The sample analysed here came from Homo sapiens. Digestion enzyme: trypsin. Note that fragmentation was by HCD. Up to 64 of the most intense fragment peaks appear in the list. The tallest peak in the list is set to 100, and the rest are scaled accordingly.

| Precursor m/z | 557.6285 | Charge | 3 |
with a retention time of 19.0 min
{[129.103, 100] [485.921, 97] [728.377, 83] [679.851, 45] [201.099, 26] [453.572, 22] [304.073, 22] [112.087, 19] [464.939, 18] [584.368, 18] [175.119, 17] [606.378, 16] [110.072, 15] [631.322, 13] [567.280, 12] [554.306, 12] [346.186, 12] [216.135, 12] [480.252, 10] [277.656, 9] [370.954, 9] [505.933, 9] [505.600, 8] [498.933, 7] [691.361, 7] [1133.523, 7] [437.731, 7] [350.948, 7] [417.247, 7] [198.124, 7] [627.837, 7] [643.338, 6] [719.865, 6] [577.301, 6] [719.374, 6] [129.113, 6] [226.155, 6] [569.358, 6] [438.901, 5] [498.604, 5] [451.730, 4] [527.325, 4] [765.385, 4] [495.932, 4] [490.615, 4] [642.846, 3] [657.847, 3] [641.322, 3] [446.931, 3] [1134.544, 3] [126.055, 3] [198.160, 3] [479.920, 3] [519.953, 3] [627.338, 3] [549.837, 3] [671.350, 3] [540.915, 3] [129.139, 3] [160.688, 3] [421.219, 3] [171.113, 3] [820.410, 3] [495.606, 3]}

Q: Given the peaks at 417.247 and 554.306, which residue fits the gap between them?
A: The distance between the peaks is 137.059, which fits the residue mass of histidine (H), 137.059.

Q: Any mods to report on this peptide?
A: No, nothing to report.

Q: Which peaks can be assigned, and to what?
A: 110.072 = imm(H), 112.087 = imm(R-NH3), 129.113 = imm(R), 175.119 = y1, 198.124 = b2-H2O, 216.135 = b2, 277.656 = y4²⁺, 346.186 = y5²⁺, 417.247 = y3, 453.572 = y12³⁺, 485.921 = y13³⁺, 554.306 = y4, 567.280 = y10²⁺, 631.322 = y11²⁺, 679.851 = y12²⁺, 691.361 = y5, 719.374 = y13-H2O²⁺, 719.865 = y13-NH3²⁺, 728.377 = y13²⁺, 820.410 = y6

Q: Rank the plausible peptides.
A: SKPPKGQGAEHHLER
Probability: 0.99
Close rivals: n/a